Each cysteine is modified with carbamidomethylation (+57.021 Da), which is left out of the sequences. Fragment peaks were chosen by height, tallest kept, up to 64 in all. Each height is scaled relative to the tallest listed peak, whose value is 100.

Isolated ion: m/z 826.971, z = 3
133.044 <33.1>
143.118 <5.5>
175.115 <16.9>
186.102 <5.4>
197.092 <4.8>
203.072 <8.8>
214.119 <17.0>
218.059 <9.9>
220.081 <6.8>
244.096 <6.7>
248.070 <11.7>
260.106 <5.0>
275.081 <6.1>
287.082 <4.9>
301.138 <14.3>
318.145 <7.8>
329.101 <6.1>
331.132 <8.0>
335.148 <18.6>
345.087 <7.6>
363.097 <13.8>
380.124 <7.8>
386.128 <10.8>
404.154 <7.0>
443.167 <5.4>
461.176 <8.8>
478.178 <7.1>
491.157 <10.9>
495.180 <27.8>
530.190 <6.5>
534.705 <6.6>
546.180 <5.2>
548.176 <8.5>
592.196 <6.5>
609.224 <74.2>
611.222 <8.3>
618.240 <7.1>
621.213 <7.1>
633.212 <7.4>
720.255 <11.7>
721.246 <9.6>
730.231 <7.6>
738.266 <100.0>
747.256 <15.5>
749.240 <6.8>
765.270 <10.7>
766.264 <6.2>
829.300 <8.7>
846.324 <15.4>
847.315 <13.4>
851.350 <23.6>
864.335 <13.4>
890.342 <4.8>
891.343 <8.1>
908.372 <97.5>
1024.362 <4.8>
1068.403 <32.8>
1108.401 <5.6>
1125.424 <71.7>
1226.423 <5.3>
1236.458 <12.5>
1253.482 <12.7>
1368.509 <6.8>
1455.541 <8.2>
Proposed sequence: VNSCCGSVCSDQGCGLENCCR
P(correct): 99%
Chemical formula: C89H147N33O38S6 | Monoisotopic mass: 2477.8909 Da | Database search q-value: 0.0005 | Order not fixed by the main ion series: V1-N2, S3-C5, G6-S7, C20-R21
Ion assignments: 133.044 [imm C(cam)], 197.092 [b2-NH3], 214.119 [b2], 218.059 [internal-CG], 248.070 [internal-SC], 260.106 [internal-VC], 275.081 [internal-NC], 335.148 [y2], 345.087 [internal-CSD-H2O], 363.097 [internal-CSD], 443.167 [b4-H2O], 491.157 [internal-CSDQ], 495.180 [y3], 534.705 [y8²⁺], 592.196 [y4-NH3], 609.224 [y4], 618.240 [y10-H2O²⁺], 621.213 [b5], 720.255 [y5-H2O], 721.246 [y5-NH3], 738.266 [y5], 747.256 [b7-H2O], 765.270 [b7], 846.324 [b8-H2O], 847.315 [b8-NH3], 851.350 [y6], 864.335 [b8], 891.343 [y7-NH3], 908.372 [y7], 1024.362 [b9], 1068.403 [y8], 1108.401 [y9-NH3], 1125.424 [y9], 1226.423 [b11], 1236.458 [y10-NH3], 1253.482 [y10], 1368.509 [y11], 1455.541 [y12]

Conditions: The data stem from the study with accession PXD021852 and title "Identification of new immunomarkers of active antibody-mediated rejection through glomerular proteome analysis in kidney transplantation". Sampled organism(s): Homo sapiens. Recorded for this sample: material: laser-microdissected glomeruli from FFPE kidney allograft biopsy. Digest: trypsin. Measured on Orbitrap Fusion Lumos.